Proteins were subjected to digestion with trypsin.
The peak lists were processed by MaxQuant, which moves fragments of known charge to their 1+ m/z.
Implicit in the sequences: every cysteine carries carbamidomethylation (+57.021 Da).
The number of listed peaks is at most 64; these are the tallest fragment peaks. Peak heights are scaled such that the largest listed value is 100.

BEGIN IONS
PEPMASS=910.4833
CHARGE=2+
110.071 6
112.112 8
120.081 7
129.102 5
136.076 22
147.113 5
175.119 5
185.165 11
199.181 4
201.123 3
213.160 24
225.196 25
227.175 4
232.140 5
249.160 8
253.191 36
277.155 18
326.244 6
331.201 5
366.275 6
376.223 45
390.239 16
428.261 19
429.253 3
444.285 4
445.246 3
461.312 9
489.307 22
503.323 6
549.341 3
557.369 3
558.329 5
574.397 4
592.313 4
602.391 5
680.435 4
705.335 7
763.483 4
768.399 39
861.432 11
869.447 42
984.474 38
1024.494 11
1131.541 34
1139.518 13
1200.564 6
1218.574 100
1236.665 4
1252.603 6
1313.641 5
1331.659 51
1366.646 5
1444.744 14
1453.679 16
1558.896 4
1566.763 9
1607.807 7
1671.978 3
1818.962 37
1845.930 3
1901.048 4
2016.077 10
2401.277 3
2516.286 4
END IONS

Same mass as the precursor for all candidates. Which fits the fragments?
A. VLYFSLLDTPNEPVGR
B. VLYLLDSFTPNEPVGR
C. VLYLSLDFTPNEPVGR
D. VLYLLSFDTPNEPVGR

Candidate D: VLYLLSFDTPNEPVGR. The number of matched b and y ions is 10 for A, 13 for B, 12 for C and 15 for D.

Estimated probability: 0.99
Matched peaks: y1 175.12, y2 232.14, y4 428.26, y7 768.40, y8 869.45, y9 984.47, y10 1131.54, y11 1218.57, y12 1331.66, y13 1444.74, y14 1607.81, b2 213.16, b3 376.22, b4 489.31, b5 602.39, y11-H2O 1200.56, y12-H2O 1313.64, a2 185.17, a4 461.31, a5 574.40, int(LL-CO) 199.18, int(LS) 201.12, int(LL) 227.18, int(LY-CO) 249.16, int(LY) 277.16, int(LYL) 390.24, int(LYLL) 503.32, imm. F 120.08, imm. Y 136.08